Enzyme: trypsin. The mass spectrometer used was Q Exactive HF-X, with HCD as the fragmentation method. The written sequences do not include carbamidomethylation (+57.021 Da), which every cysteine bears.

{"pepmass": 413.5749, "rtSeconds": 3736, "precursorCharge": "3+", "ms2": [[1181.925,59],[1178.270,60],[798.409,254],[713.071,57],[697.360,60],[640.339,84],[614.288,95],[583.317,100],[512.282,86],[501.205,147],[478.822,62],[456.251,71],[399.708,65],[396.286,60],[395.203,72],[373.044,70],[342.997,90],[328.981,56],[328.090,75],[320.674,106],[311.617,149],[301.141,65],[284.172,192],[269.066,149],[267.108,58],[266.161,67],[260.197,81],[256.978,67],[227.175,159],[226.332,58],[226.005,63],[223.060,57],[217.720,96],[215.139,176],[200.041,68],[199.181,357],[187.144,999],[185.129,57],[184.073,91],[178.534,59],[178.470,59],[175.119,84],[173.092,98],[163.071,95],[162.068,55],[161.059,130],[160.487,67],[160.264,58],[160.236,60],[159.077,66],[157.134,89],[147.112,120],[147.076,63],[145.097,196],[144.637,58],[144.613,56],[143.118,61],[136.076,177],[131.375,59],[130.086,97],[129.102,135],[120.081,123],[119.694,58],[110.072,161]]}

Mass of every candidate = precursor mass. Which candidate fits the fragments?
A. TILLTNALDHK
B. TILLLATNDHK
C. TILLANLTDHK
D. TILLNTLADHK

Option A.

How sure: near certain, 99%
Marked peaks:
- 187.14: a2
- 798.41: y7
- 284.17: y2
- 215.14: b2
- 110.07: imm(H)
- 129.10: y1-H2O
- 147.11: y1
- 583.32: y5
- 130.09: y1-NH3
- 512.28: y4
- 456.25: y8++
- 266.16: y2-H2O
- 399.71: y7++
- 697.36: y6